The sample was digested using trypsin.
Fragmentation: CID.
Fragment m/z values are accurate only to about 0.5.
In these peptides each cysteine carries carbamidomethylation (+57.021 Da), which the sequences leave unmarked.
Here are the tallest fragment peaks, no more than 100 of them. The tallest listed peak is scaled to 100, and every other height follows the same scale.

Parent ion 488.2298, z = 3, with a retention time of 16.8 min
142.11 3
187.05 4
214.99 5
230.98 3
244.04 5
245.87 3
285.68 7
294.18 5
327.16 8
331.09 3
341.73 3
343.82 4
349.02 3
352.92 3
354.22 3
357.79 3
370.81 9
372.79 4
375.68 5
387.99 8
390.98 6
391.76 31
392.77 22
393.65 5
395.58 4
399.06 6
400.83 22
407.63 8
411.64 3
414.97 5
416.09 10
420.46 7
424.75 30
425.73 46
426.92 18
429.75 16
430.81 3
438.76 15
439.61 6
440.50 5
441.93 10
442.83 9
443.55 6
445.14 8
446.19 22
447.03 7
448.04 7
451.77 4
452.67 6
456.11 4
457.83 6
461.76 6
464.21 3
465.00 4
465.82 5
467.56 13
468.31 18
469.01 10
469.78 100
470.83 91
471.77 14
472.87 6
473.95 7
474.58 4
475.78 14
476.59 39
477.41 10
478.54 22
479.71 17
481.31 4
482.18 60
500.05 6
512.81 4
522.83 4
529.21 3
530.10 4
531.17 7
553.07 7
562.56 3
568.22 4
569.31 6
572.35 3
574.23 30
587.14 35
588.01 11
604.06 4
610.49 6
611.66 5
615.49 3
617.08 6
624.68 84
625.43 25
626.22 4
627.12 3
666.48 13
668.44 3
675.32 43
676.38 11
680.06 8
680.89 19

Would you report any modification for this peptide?
No modification to report.

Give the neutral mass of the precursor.
1461.668 Da. Working: subtract the proton mass 1.00728 from the m/z, then multiply by 3.

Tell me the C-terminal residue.
Lysine (K).

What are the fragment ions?
587.14 y5, 387.99 y9+++, 624.68 y10++, 675.32 y11++, 438.76 b7++, 429.75 b7-H2O++, 482.18 b8++ or y4-H2O, 588.01 y5 isotope

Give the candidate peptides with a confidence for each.
1) LTSHNCYSQQPK, 0.99